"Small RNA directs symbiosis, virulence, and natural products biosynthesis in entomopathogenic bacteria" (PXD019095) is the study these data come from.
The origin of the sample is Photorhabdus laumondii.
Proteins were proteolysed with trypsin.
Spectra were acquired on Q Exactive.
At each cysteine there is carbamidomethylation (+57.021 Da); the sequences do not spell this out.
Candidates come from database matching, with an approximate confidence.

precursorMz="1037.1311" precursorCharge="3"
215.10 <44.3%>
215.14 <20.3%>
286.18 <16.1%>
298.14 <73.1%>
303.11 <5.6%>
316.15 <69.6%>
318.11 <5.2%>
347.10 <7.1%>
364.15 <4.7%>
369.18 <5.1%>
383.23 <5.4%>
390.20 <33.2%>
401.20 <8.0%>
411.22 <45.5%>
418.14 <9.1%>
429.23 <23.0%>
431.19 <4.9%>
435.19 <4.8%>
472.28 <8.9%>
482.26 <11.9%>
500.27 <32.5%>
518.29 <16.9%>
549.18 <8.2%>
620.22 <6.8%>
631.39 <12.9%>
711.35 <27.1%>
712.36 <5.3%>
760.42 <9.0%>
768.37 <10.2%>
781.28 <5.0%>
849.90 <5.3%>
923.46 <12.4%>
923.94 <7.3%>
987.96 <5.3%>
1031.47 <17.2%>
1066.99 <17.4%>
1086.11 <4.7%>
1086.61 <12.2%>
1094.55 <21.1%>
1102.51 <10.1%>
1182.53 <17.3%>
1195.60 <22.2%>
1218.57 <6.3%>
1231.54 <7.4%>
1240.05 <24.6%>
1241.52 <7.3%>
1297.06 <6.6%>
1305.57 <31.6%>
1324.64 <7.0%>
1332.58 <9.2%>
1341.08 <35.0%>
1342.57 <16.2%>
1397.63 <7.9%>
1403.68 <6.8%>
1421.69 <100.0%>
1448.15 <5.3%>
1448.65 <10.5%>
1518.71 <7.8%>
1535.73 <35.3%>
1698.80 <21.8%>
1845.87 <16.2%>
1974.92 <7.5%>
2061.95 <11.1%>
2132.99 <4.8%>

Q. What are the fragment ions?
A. 390.20 y4; 518.29 y5; 760.42 y7; 1094.55 y10; 1195.60 y11; 1324.64 y12; 1421.69 y13; 711.35 y13 2+; 1535.73 y14; 768.37 y14 2+; 1698.80 y15; 849.90 y15 2+; 1845.87 y16; 1974.92 y17; 987.96 y17 2+; 2061.95 y18; 1031.47 y18 2+; 2132.99 y19; 1066.99 y19 2+; 1102.51 y20 2+; 1182.53 y21 2+; 1240.05 y22 2+; 1305.57 y23 2+; 1341.08 y24 2+; 1397.63 y25 2+; 1448.15 y26 2+; 215.10 b2; 316.15 b3; 429.23 b4; 500.27 b5; 1403.68 y13-H2O; 1518.71 y14-NH3; 1231.54 y22-NH3 2+; 1297.06 y23-NH3 2+; 1332.58 y24-NH3 2+; 298.14 b3-H2O; 411.22 b4-H2O; 482.26 b5-H2O; 472.28 a5; 215.14 int(TL); 286.18 int(TLA); 303.11 int(CAA); 318.11 int(AMD); 347.10 int(DCA); 364.15 int(SEF); 418.14 int(DCAA); 431.19 int(LAMD); 435.19 int(ASEF); 1448.65 y26 2+ iso1

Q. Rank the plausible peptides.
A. DVTLAMDCAASEFYNPETGNYELKGEGK, confident, 99%

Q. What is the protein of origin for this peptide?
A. Enolase (eno, Q7N835), residues 240 to 267.

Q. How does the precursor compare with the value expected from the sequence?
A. m/z (calc) = 1037.1304; error = +0.7 ppm.

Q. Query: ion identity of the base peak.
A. That peak, m/z 1421.69, is y13: the last 13 residues (PETGNYELKGEGK), charge 1+.